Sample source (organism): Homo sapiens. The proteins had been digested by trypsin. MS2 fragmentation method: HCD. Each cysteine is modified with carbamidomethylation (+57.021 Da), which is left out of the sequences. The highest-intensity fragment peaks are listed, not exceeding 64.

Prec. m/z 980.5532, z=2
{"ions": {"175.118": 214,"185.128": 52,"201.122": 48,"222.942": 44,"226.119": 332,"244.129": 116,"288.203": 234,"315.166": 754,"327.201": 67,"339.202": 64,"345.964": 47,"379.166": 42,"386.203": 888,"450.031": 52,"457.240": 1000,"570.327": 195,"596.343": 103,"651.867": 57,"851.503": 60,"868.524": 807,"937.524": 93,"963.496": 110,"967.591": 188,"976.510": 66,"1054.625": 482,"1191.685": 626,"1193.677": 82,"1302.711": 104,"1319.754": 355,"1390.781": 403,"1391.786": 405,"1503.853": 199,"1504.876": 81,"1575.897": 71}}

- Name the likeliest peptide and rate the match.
    [+43.0058]-SLAAALAQHSVPLQLELR [almost certain, 99%]

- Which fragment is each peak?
  175.118 (y1), 185.128 (int. LA), 226.119 (b2-H2O), 244.129 (b2), 288.203 (y2), 315.166 (b3), 327.201 (int. LAAA), 339.202 (int. PLQ), 386.203 (b4), 457.240 (b5), 570.327 (b6), 596.343 (y10++), 651.867 (b13++), 851.503 (y7-NH3), 868.524 (y7), 967.591 (y8), 1054.625 (y9), 1191.685 (y10), 1302.711 (b13), 1319.754 (y11), 1390.781 (y12), 1391.786 (y12 13C), 1503.853 (y13)

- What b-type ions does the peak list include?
  b2, b3, b4, b5, b6 and b13.

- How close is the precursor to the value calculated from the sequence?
  The error is +0.9 ppm, given a calculated m/z of 980.5524.